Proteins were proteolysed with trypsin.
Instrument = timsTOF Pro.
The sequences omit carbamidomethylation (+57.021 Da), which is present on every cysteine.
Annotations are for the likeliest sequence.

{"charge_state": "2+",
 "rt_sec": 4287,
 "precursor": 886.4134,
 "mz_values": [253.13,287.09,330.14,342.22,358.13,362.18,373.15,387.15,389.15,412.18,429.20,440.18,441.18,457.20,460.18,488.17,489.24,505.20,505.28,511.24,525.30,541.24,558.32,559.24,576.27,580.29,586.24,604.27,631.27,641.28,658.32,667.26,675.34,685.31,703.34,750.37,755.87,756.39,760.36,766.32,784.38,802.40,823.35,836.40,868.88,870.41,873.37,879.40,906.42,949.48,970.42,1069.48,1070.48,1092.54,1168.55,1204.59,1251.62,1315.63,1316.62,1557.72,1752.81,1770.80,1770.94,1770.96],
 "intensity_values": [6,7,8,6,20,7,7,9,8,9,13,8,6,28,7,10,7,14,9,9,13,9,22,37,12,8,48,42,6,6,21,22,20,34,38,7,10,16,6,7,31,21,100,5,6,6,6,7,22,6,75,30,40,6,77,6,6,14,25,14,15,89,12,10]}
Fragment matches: 667.26: y5, 766.32: y6 +V, 823.35: y7 +G, 970.42: y8 +F, 1069.48: y9 +V, 1168.55: y10 +V, 1315.63: y11 +F, 1557.72: y14 +GNA, 457.20: b5, 604.27: b6 +F, 703.34: b7 +V, 802.40: b8 +V, 906.42: y8-64, 1251.62: y11-64, 685.31: y12-17^2, 429.20: a5, 576.27: a6, 675.34: a7, 358.13: int(DGNA), 1070.48: y9+i
Candidate: VDGNAFVVFGVM(ox)EDEK - 0.99
Precursor error: -0.7 ppm | Explained intensity: 52%